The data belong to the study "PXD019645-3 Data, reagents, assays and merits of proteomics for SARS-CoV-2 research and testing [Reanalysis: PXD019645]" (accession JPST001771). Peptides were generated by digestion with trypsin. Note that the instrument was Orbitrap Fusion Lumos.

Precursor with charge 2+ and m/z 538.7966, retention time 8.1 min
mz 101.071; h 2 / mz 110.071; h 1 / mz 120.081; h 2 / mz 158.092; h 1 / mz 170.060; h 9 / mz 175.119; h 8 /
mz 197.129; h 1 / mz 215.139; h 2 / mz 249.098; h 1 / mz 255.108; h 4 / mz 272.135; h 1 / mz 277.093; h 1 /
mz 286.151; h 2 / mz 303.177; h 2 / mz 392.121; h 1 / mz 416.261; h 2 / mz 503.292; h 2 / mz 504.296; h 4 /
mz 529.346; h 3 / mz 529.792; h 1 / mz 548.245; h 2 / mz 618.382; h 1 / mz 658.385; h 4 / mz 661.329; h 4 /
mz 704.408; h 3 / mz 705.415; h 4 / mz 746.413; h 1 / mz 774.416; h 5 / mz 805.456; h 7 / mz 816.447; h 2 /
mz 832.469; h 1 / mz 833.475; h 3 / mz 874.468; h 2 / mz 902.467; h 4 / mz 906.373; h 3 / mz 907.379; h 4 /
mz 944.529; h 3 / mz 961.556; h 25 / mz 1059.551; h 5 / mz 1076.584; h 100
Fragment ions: p (1076.584); y7 (961.556); y1 (175.119); y6 (805.456); b6 (774.416); b7 (902.467); y5 (658.385); b5 (661.329); b2-NH3 (255.108); y4 (529.346); y7-NH3 (944.529); y3 (416.261); b4 (548.245); imm(F) (120.081); imm(Q) (101.071); y2 (303.177); y2-NH3 (286.151); p-H2O++ (529.792); y1-NH3 (158.092); a6 (746.413); b2 (272.135)
Best match: DRFELLQR
Probability correct: 0.99
Modifications: none | Monoisotopic mass: 1075.5774 Da | Precursor error: +1.1 ppm | Share of listed intensity explained: 78% | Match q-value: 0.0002 | Observed mass: 1075.579 Da